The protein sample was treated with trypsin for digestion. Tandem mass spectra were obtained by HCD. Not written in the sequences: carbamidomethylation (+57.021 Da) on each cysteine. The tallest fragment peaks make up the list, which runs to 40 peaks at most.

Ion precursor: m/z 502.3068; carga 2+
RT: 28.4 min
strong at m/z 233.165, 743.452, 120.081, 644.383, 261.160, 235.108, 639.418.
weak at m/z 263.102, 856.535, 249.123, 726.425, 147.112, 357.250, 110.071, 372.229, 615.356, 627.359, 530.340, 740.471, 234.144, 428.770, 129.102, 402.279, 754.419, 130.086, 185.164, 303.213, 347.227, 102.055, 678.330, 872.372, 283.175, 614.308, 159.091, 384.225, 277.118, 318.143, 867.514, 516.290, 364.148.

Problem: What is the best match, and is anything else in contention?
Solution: FIVNQVRK - almost certain

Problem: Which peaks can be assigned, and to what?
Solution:
immonium F: 120.081
y1-H2O: 129.102
y1-NH3: 130.086
y1: 147.112
a2: 233.165
b2: 261.160
y2: 303.213
y6²⁺: 372.229
y3: 402.279
y7²⁺: 428.770
y4: 530.340
y5-NH3: 627.359
y5: 644.383
y6-NH3: 726.425
y6: 743.452
y7: 856.535

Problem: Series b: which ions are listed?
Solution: b2.

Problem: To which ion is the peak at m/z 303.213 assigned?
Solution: You are looking at y2 at m/z 303.213, which corresponds to the last 2 residues (RK), charge 1+.